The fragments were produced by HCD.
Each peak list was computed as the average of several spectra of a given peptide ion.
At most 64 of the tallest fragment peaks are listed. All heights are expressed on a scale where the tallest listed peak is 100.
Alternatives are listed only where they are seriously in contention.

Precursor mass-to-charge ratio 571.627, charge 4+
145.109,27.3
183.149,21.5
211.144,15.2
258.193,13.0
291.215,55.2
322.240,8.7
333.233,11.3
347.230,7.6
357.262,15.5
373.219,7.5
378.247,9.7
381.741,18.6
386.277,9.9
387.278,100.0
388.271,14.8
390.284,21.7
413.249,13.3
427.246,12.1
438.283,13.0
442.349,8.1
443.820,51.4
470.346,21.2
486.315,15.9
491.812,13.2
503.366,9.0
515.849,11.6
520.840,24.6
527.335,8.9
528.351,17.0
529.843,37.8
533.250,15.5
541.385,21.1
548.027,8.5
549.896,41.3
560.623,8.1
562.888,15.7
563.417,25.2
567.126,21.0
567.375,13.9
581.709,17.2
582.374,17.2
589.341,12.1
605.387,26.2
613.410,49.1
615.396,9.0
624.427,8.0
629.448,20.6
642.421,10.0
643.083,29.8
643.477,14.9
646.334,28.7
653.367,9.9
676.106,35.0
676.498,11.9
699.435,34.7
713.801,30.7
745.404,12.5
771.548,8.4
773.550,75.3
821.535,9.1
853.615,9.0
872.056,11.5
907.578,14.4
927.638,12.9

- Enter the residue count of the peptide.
  Residues: 16.

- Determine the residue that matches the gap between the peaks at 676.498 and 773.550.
  Gap of 97.052 observed, consistent with residue mass 97.053 for proline (P).

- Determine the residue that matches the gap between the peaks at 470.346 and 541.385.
  The step is 71.039; alanine (A) has residue mass 71.037 and matches it.

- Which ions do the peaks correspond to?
  291.22  y1 +K(itraq4)
563.42  y2 +K(itraq4)
676.50  y3 +L
773.55  y4 +P
387.28  y4 2+
443.82  y5 2+ +I
613.41  y8 2+ +PIE
821.54  y11 2+ +GSK(itraq4)
548.03  y11 3+
872.06  y12 2+ +T
581.71  y12 3+
907.58  y13 2+ +A
605.39  y13 3+
643.08  y14 3+ +I
676.11  y15 3+ +V
258.19  b1 +(itraq4)-I
357.26  b2 +V
470.35  b3 +I
541.39  b4 +A
529.84  b8 2+
624.43  b5-H2O
520.84  b8-H2O 2+
442.35  a3
567.13  precursor-H2O 4+
567.38  precursor-NH3 4+
183.15  internal PI-CO
211.14  internal PI
145.11  tag ion

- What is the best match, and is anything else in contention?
  (itraq4)-IVIATGSK(itraq4)PIEIPLK(itraq4)K(itraq4) (99%)

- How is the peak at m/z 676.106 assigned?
  For m/z 676.106, the assignment is y15 3+: the last 15 residues (VIATGSKPIEIPLKK), charge 3+.

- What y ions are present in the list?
  y1, y2, y3, y4, y5, y8, y11, y12, y13, y14 and y15.

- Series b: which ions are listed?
  b1, b2, b3, b4 and b8.